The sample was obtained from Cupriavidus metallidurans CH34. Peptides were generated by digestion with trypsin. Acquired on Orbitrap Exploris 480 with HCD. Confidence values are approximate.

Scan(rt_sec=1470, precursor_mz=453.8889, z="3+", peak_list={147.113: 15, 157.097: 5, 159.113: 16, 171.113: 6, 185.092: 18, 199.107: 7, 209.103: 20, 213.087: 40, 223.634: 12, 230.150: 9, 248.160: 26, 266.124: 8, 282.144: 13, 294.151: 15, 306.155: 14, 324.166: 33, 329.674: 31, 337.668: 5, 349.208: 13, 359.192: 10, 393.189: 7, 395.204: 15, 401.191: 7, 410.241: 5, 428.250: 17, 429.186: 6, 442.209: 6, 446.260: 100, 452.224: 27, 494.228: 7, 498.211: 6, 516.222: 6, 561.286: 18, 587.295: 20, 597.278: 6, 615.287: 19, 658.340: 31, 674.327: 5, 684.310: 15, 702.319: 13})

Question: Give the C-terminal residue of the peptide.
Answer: Lysine, symbol K.

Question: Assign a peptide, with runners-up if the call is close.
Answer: SVHAGYSPDPTTK - 0.99

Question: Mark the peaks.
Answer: {"446.260": "y4", "213.087": "PD internal", "324.166": "b3", "329.674": "y6++", "658.340": "y6", "452.224": "b5", "248.160": "y2", "209.103": "HA internal", "587.295": "a6", "615.287": "b6", "561.286": "y5", "185.092": "SP internal", "428.250": "y4-H2O", "159.113": "a2", "147.113": "y1", "684.310": "b7-H2O", "395.204": "b4", "306.155": "b3-H2O", "349.208": "y3", "702.319": "b7", "223.634": "y4++", "230.150": "y2-H2O", "266.124": "HAG internal", "199.107": "PT internal", "171.113": "PT-CO internal", "597.278": "b6-H2O", "429.186": "HAGY internal", "157.097": "SP-CO internal", "674.327": "a7"}

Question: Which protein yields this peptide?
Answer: O-acetylhomoserine/O-acetylserine sulfhydrylase (metY, Q1LEF8), residues 11 to 23.